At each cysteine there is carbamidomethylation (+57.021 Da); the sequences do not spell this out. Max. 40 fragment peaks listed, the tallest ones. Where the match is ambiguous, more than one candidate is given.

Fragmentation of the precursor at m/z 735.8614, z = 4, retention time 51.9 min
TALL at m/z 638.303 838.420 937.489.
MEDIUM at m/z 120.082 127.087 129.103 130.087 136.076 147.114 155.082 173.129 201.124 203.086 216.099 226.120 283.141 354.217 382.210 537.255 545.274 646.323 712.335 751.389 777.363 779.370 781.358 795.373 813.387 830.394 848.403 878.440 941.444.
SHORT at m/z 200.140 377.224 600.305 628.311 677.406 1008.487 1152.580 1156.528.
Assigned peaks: y1 (147.114), y3 (377.224), y4 (537.255), y5 (638.303), y6 (751.389), y7 (838.420), y8 (937.489), y10 (1152.580), b2 (155.082), b3 (283.141), b4 (382.210), b5 (545.274), b6 (646.323), b7 (777.363), b8 (848.403), y1-H2O (129.103), y1-NH3 (130.087), y16-NH3 2+ (941.444), b6-H2O (628.311), b8-H2O (830.394), a2 (127.087), a4 (354.217), internal-SI-CO (173.129), internal-SI (201.124), internal-MA (203.086), internal-QS (216.099), internal-PQ (226.120), internal-PPKEEM (712.335), Imm-Y (136.076)
Best candidate: GPQVYTMAPPKEEMTQSQVSITCMVK 99%
Formula: C125H206N32O41S4 | Theoretical neutral mass: 2939.3901 Da | Explained intensity: 82% | Bonds covered: 15 of 25 | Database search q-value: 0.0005 | Order taken from the database: G1-P2, P9-Q16, S17-Q18, M24-V25

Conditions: The sample derives from Homo sapiens. Proteolysis was carried out with trypsin. Data were collected with HCD fragmentation on Q Exactive.